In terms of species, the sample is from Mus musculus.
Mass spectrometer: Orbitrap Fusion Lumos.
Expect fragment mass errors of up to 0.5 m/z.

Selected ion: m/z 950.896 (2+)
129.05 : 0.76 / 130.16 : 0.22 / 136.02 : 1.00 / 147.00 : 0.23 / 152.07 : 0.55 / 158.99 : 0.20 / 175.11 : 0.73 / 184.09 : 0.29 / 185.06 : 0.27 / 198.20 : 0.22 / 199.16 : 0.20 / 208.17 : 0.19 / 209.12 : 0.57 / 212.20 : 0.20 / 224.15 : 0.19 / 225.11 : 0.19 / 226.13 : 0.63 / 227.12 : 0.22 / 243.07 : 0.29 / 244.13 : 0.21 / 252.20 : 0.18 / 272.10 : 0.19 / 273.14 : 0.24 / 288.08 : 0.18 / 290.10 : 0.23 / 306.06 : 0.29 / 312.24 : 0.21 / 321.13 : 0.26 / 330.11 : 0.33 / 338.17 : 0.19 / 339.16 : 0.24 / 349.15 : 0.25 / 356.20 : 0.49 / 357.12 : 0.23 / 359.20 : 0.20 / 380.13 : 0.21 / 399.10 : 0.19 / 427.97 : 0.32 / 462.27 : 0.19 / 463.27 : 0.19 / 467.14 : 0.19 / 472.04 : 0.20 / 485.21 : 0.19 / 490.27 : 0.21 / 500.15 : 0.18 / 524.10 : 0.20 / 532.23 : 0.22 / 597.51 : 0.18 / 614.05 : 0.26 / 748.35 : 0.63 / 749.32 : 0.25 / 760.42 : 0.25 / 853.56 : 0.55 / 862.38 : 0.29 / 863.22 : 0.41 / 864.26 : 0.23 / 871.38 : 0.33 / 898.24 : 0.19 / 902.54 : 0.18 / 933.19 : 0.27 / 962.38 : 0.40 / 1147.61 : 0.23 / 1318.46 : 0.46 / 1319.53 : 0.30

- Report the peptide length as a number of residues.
  The peptide has 16 residues.

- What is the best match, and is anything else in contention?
  - NKLEGDS(ph)DVDSELEDR 0.99

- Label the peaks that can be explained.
  y1 = 175.11 | y2 = 290.10 | y4 = 532.23 | y6 = 748.35 | y7 = 863.22 | y8 = 962.38 | b2 = 243.07 | b3 = 356.20 | b4 = 485.21 | y2-H2O = 272.10 | y2-NH3 = 273.14 | y12-H3PO4 = 1318.46 | b2-H2O = 225.11 | b2-NH3 = 226.13 | b3-H2O = 338.17 | b3-NH3 = 339.16 | b4-H2O = 467.14 | y6 isotope = 749.32 | y7 isotope = 864.26 | y12-H3PO4 isotope = 1319.53

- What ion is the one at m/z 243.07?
  The peak at m/z 243.07 is b2: the first 2 residues (NK), charge 1+.

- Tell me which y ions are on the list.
  y1, y2, y4, y6, y7 and y8.

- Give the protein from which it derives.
  Unconventional myosin-XVIIIa (Myo18a, Q9JMH9), residues 1960 to 1975.

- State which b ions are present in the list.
  b2, b3 and b4.